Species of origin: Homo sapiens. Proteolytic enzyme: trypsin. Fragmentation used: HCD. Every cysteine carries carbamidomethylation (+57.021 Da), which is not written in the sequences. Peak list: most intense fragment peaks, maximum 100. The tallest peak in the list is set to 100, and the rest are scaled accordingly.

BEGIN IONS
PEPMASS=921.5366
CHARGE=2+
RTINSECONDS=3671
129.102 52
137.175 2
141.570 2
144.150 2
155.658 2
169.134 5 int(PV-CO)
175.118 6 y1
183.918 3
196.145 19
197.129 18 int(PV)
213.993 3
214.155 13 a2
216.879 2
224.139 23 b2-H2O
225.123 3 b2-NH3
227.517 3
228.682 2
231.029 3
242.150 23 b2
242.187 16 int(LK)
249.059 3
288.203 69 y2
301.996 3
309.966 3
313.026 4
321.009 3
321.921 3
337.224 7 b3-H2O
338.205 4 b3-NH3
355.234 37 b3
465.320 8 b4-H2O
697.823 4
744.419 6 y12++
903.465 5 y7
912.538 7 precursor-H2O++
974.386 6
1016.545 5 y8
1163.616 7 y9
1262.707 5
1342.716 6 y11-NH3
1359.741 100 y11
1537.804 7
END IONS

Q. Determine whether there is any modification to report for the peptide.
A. The answer is no.

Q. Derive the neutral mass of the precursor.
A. First m/z − 1.00728, then × 2: 1841.059 Da.

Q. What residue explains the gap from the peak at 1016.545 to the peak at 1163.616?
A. Observed 147.071, residue mass 147.068, matched to phenylalanine (F).

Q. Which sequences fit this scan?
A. QLLKPVFLNSWIDLR
Confidence: 0.99

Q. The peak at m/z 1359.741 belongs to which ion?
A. For m/z 1359.741, the assignment is y11: the last 11 residues (PVFLNSWIDLR), charge 1+.

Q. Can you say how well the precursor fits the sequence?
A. Calculation gives m/z 921.5354, hence an error of +1.3 ppm.

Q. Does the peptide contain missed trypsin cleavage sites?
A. It has none.